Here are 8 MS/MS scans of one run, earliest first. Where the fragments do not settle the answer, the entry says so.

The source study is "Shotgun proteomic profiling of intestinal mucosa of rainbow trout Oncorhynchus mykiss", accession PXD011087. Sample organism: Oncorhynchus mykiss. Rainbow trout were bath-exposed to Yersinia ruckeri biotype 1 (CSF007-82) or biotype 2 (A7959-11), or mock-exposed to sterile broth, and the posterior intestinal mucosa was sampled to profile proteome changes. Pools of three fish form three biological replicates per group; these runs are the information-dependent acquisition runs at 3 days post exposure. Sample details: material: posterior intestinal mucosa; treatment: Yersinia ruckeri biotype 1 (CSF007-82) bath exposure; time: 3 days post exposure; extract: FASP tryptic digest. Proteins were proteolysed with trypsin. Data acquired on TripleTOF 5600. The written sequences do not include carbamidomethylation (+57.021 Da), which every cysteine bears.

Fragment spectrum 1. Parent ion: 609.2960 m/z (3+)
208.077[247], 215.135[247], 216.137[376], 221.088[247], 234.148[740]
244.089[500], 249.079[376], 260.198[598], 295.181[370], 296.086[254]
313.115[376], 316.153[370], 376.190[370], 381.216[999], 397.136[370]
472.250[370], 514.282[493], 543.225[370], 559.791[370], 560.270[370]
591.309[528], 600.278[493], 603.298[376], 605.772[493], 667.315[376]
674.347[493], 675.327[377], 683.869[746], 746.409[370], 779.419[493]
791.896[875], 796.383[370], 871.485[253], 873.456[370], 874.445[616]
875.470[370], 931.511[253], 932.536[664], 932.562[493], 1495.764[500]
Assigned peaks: b2 (244.09); y2 (260.20); b3-H2O (313.12); HREH internal (560.27); parent-H2O+++ (603.30); y11++ (683.87); y13++ (791.90); y7 (932.54); y12 (1495.76)
First choice: ENSETFADHREHILK
Reliability: toss-up, 55%
Lower-ranked matches: none
Precursor neutral mass: 1824.866 Da

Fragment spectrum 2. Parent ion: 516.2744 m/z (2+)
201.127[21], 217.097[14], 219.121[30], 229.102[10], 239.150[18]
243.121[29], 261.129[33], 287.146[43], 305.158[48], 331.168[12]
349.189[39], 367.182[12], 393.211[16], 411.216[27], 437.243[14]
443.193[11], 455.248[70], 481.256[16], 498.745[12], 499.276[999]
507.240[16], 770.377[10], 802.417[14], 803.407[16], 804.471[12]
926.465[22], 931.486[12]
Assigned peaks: no ion series assigned
First choice: no confident match
Precursor neutral mass: 1030.534 Da

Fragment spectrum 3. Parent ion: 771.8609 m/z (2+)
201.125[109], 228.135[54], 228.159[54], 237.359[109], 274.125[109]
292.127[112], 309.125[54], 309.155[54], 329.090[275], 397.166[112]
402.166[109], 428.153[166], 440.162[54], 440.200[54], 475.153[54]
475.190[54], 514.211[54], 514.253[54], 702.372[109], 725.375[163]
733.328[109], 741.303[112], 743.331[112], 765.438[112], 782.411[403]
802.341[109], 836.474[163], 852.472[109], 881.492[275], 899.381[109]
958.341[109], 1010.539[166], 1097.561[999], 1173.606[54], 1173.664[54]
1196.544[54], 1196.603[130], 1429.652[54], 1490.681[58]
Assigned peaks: SL internal (201.13); YQ internal (292.13); b3-H2O (329.09); b4-H2O (428.15); y6 (725.38); y7 (782.41); y10 (1097.56); y11 (1196.60)
First choice: EGCVSEVGSYQSLK
Reliability: very likely, 90%
Lower-ranked matches: none
Modified residues: only the fixed ones
Calculated monoisotopic mass: 1541.7032 Da
Precursor neutral mass: 1541.707 Da
Order not fixed by the main ion series: E1-C3, S5-V7, S9-K14

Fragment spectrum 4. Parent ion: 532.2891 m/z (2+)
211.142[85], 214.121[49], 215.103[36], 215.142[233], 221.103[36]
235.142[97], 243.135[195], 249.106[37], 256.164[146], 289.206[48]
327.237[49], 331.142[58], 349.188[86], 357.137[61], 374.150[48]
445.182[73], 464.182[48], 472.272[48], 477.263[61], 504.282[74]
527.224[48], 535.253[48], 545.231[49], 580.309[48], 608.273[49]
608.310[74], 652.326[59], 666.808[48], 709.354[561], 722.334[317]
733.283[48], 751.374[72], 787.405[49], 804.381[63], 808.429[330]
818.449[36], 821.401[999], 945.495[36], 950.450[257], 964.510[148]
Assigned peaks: VGG internal (214.12); b3 (256.16); y6 (652.33); y7 (709.35); y8 (808.43); y10 (964.51)
First choice: VGVVGGSDFVK
Reliability: likely, 75%
Lower-ranked matches: none
Precursor neutral mass: 1062.564 Da

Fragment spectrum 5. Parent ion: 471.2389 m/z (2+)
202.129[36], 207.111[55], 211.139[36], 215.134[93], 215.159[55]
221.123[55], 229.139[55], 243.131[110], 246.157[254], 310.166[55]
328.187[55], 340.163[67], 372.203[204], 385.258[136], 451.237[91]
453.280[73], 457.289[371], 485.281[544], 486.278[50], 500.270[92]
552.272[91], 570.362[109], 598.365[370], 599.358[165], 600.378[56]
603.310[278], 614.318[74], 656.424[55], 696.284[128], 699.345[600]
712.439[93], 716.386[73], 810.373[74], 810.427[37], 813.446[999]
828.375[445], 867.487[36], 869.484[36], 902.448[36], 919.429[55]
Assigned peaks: a2 (215.13); b2 (243.13); y3 (451.24); y4 (552.27); y5 (699.35); y6-H2O (810.37); y6 (828.38)
First choice: IEFTFER
Reliability: likely, 70%
Lower-ranked matches: none
Precursor neutral mass: 940.463 Da

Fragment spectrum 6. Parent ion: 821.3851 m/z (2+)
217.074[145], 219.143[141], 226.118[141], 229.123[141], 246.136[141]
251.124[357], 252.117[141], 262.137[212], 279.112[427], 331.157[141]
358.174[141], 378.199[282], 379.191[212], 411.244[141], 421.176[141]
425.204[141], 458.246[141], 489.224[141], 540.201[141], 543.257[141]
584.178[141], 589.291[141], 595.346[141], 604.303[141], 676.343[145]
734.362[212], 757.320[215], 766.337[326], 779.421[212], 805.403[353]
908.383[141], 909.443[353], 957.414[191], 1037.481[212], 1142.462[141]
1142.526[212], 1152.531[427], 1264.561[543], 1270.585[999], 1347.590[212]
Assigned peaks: a2 (251.12); b2 (279.11); b6 (734.36); y7 (766.34); b7 (805.40); y12 (1264.56)
First choice: MFVIDQAAGDSCSLK
Reliability: toss-up, 40%
Lower-ranked matches: none
Precursor neutral mass: 1640.756 Da

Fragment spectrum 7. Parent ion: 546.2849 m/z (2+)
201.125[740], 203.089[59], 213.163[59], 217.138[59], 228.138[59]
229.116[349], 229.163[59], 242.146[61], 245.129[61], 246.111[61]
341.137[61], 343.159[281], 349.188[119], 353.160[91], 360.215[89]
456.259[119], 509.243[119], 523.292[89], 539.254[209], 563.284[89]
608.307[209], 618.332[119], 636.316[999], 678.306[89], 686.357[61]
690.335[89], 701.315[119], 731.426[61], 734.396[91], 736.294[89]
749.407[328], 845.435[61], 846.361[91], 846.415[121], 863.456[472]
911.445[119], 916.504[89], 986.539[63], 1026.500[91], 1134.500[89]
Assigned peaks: a2 (201.13); b2 (229.12); PF internal (245.13); b3 (343.16); y5 (539.25); y6 (636.32); y7 (749.41); y8-NH3 (846.42); y8 (863.46)
First choice: DLNLPFGGMK
Reliability: likely, 65%
Lower-ranked matches: none
Precursor neutral mass: 1090.555 Da

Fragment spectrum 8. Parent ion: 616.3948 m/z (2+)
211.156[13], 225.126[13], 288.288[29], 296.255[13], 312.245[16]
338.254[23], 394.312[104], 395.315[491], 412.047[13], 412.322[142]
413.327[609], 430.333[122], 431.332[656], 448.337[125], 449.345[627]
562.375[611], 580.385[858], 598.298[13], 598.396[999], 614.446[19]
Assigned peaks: no ion series assigned
First choice: no peptide assigned
Precursor neutral mass: 1230.775 Da